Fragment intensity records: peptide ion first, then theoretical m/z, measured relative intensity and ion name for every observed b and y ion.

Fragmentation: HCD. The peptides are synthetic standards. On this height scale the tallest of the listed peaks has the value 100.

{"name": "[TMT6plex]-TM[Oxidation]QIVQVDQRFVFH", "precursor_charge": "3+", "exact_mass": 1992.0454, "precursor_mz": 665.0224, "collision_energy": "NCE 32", "mass_to_charge": [156.077, 303.145, 331.218, 402.214, 417.224, 474.738, 478.253, 524.272, 549.282, 588.301, 606.312, 637.836, 705.383, 719.396, 722.893, 758.407, 796.427, 818.464, 833.442, 845.961, 919.495, 946.523, 948.469, 1045.591, 1047.537, 1160.618, 1175.596, 1274.664], "h": [100, 26, 4, 2, 27, 2, 8, 2, 2, 3, 29, 3, 2, 19, 5, 2, 11, 10, 12, 26, 29, 5, 12, 2, 11, 8, 13, 5], "assignment": ["y1", "y2", "b1", "y3", "y6++", "y7++", "b2", "y8++", "y4", "y9++", "b3", "y10++", "y5", "b4", "b10++", "y12++", "b11++", "b5", "y6", "b12++", "b13++", "b6", "y7", "b7", "y8", "b8", "y9", "y10"]}

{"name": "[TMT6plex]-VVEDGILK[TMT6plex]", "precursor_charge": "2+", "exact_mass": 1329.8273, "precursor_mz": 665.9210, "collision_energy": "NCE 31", "mass_to_charge": [329.239, 330.236, 376.276, 428.307, 489.360, 557.350, 602.444, 659.465, 672.377, 729.398, 774.492, 842.482, 903.535, 955.566, 1002.603], "h": [60, 2, 36, 28, 21, 19, 2, 100, 82, 10, 20, 20, 29, 21, 61], "assignment": ["b1", "y4++", "y1", "b2", "y2", "b3", "y3", "y4", "b4", "b5", "y5", "b6", "y6", "b7", "y7"]}

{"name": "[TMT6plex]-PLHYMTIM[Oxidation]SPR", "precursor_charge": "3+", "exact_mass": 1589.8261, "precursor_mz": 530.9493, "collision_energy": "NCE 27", "mass_to_charge": [175.119, 272.172, 289.187, 310.165, 359.204, 360.689, 370.718, 426.209, 436.239, 440.307, 486.762, 506.239, 507.741, 543.304, 576.270, 577.366, 616.822, 619.323, 660.338, 720.371, 740.429, 851.411, 871.470, 972.517, 1014.475], "h": [3, 3, 85, 3, 10, 4, 100, 3, 31, 34, 20, 23, 7, 4, 2, 65, 4, 16, 2, 44, 6, 26, 1, 1, 10], "assignment": ["y1", "y2", "b3++", "y5++", "y3", "y6++", "b4++", "y7++", "b5++", "b2", "b6++", "y4", "y8++", "b7++", "y9++", "b3", "b8++", "y5", "b9++", "y6", "b4", "y7", "b5", "b6", "y8"]}

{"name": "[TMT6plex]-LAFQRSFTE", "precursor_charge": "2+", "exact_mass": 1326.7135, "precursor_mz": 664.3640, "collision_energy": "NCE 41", "mass_to_charge": [148.060, 249.108, 343.254, 396.177, 414.291, 423.263, 466.779, 493.241, 540.314, 561.360, 590.837, 639.310, 689.418, 767.368, 914.437, 985.474], "h": [22, 30, 62, 1, 100, 22, 6, 3, 4, 73, 4, 10, 36, 7, 10, 26], "assignment": ["y1", "y2", "b1", "y3", "b2", "b5++", "b6++", "y8++", "b7++", "b3", "b8++", "y5", "b4", "y6", "y7", "y8"]}

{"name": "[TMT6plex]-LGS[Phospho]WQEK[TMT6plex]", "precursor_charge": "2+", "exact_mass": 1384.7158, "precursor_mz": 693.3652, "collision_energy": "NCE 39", "mass_to_charge": [343.254, 376.276, 400.276, 505.318, 633.377, 819.456], "h": [58, 100, 29, 32, 21, 18], "assignment": ["b1", "y1", "b2", "y2", "y3", "y4"]}

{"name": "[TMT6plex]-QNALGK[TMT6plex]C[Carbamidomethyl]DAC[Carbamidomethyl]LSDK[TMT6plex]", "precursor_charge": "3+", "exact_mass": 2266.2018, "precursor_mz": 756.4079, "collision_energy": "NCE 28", "mass_to_charge": [358.229, 376.276, 472.272, 491.303, 535.840, 543.309, 578.335, 656.393, 673.369, 691.419, 708.887, 713.414, 777.905, 788.902, 806.415, 845.444, 851.449, 862.957, 888.961, 898.476, 922.487, 946.474, 955.497], "h": [15, 46, 7, 2, 12, 7, 12, 10, 100, 7, 7, 2, 2, 12, 15, 7, 7, 7, 2, 7, 32, 34, 24], "assignment": ["b1", "y1", "b2", "y2", "b6++", "b3", "y3", "b4", "b8++", "y4", "b9++", "b5", "y9++", "b10++", "y10++", "b11++", "y5", "y11++", "b12++", "y12++", "y6", "b13++", "y13++"]}

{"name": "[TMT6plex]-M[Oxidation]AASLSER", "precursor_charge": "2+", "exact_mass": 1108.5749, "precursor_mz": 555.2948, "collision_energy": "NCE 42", "mass_to_charge": [175.119, 304.162, 377.206, 391.194, 448.243, 504.278, 519.280, 591.310, 606.312, 662.347, 719.396, 733.384, 806.428], "h": [100, 7, 5, 5, 4, 9, 6, 10, 10, 16, 4, 43, 3], "assignment": ["y1", "y2", "b1", "y3", "b2", "y4", "b3", "y5", "b4", "y6", "b5", "y7", "b6"]}

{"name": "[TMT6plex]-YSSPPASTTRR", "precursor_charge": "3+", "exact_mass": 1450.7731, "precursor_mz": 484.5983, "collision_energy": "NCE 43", "mass_to_charge": [175.119, 394.722, 443.249, 480.266, 567.298, 691.385, 788.437], "h": [79, 31, 20, 65, 100, 14, 16], "assignment": ["y1", "y7++", "y8++", "b2", "b3", "y6", "y7"]}

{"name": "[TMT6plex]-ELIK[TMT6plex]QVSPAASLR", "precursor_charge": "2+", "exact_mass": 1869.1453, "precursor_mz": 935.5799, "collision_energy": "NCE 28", "mass_to_charge": [175.119, 288.203, 359.213, 375.235, 446.272, 472.297, 517.309, 585.381, 614.362, 628.903, 643.393, 699.935, 701.394, 712.948, 748.466, 756.477, 791.982, 800.462, 848.524, 928.521, 942.639, 1070.697, 1169.766, 1256.798, 1285.779, 1353.851, 1398.863, 1424.888, 1495.925, 1511.947, 1582.957, 1696.041], "h": [100, 11, 86, 15, 13, 86, 6, 86, 69, 55, 28, 23, 69, 40, 44, 98, 39, 42, 40, 73, 54, 70, 51, 53, 84, 6, 49, 10, 14, 44, 14, 42], "assignment": ["y1", "y2", "b1", "y3", "y4", "b2", "y5", "b3", "y6", "b7++", "y10++", "y11++", "y7", "b9++", "b10++", "y12++", "b11++", "y8", "b12++", "y9", "b4", "b5", "b6", "b7", "y10", "b8", "y11", "b9", "b10", "y12", "b11", "b12"]}

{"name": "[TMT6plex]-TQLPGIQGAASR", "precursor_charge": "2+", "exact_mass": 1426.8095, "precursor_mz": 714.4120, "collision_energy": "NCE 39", "mass_to_charge": [175.119, 262.151, 331.218, 333.188, 404.225, 428.735, 459.276, 461.247, 572.361, 589.305, 669.413, 702.389, 726.435, 759.411, 839.519, 856.464, 967.577, 969.548, 1024.599, 1095.636, 1097.606, 1166.673, 1253.705], "h": [29, 5, 42, 4, 3, 4, 100, 10, 68, 8, 2, 3, 24, 7, 14, 87, 5, 16, 4, 4, 13, 2, 7], "assignment": ["y1", "y2", "b1", "y3", "y4", "y9++", "b2", "y5", "b3", "y6", "b4", "y7", "b5", "y8", "b6", "y9", "b7", "y10", "b8", "b9", "y11", "b10", "b11"]}

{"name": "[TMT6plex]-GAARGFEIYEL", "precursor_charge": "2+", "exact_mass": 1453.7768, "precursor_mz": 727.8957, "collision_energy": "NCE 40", "mass_to_charge": [132.102, 261.145, 287.192, 321.698, 358.229, 395.232, 424.208, 429.266, 459.753, 516.295, 585.367, 597.827, 642.388, 662.348, 789.457, 918.500, 1026.526, 1031.583, 1097.563, 1194.647, 1323.689], "h": [8, 2, 5, 4, 7, 5, 1, 10, 100, 22, 3, 24, 1, 21, 3, 34, 1, 10, 2, 3, 1], "assignment": ["y1", "y2", "b1", "b5++", "b2", "b6++", "y3", "b3", "b7++", "b8++", "b4", "b9++", "b5", "b10++", "b6", "b7", "y8", "b8", "y9", "b9", "b10"]}